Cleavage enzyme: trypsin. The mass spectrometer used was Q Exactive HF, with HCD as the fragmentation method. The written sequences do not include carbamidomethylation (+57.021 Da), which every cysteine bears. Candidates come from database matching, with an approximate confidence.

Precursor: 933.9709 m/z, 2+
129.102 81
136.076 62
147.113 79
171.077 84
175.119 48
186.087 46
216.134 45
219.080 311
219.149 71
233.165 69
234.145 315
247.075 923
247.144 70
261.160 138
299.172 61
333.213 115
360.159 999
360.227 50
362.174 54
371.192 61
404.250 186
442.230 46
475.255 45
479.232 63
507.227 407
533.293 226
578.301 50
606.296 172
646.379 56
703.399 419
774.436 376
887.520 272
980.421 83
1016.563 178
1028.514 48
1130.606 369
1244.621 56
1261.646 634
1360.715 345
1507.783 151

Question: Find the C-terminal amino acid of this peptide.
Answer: Lysine (K).

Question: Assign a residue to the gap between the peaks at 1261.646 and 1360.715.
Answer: With a residue mass of 99.068, valine (V) matches the gap of 99.069.

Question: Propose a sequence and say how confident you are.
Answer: DMLFVMNELAGLEAVSK
P(correct): 0.99

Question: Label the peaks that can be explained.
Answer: 360.159: b3 | 247.075: b2 | 1261.646: y12 | 703.399: y7 | 507.227: b4 | 774.436: y8 | 1130.606: y11 | 1360.715: y13 | 234.145: y2 | 219.080: a2 | 887.520: y9 | 533.293: y5 | 404.250: y4 | 1016.563: y10 | 606.296: b5 | 1507.783: y14 | 261.160: int(LF) | 333.213: y3 | 980.421: b8 | 129.102: y1-H2O | 147.113: y1 | 219.149: int(FV-CO) | 247.144: int(FV) | 233.165: int(LF-CO) | 479.232: a4 | 371.192: int(ELAG) | 1244.621: y12-NH3 | 646.379: y6 | 360.227: int(LFV) | 578.301: a5 | 216.134: y2-H2O

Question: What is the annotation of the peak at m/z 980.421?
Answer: m/z 980.421 represents b8, namely the first 8 residues (DMLFVMNE), charge 1+.

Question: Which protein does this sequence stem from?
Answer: 3-methylmercaptopropionyl-CoA dehydrogenase (H16_A0816, Q0KDF8), residues 9 to 25.

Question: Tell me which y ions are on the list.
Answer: y1, y2, y3, y4, y5, y6, y7, y8, y9, y10, y11, y12, y13 and y14.